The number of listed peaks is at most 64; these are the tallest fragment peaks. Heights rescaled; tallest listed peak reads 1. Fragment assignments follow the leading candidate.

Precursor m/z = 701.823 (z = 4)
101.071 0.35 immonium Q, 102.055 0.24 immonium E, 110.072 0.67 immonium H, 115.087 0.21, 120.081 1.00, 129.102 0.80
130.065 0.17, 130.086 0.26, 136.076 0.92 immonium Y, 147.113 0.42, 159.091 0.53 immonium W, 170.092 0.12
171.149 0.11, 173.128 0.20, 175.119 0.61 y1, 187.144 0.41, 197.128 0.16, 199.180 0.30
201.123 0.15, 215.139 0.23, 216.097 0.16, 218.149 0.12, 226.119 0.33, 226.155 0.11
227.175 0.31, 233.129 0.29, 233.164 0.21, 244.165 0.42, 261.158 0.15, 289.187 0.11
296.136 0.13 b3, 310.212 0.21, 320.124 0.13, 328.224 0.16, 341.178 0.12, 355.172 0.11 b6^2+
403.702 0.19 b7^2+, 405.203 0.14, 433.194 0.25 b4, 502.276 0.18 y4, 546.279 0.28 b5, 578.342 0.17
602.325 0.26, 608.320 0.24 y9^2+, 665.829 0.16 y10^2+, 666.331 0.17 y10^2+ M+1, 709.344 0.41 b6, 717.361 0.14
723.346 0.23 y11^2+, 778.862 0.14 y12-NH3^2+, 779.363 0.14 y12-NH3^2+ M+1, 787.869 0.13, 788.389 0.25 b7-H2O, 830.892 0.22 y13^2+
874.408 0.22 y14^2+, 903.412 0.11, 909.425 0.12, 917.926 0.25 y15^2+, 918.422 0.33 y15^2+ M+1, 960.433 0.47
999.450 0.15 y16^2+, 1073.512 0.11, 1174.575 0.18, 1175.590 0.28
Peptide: ASHHIYPYSSSQDDEEWLRPVMR isolated at M+1
Est. probability: 85%
Modified residues: none
Chemical formula: C123H179N35O39S
Intensity explained: 44%
Cleavages seen: 13 of 22
Protein: SWI/SNF complex subunit SMARCC1 (SMARCC1, Q92922)
Protein positions: 202-224
Precursor neutral mass: 2803.263 Da (M+1 peak)
Order not fixed by the main ion series: A1-H3, S11-Q12, E15-R19, P20-M22

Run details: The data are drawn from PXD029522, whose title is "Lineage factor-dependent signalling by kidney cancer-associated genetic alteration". Sample source (organism): Homo sapiens. Recorded for this sample: material: cells; health: clear cell renal cell carcinoma; treatment: anti-PAX8 pull-down. The sample was digested using trypsin. Mass spectrometer Q Exactive, fragmentation HCD.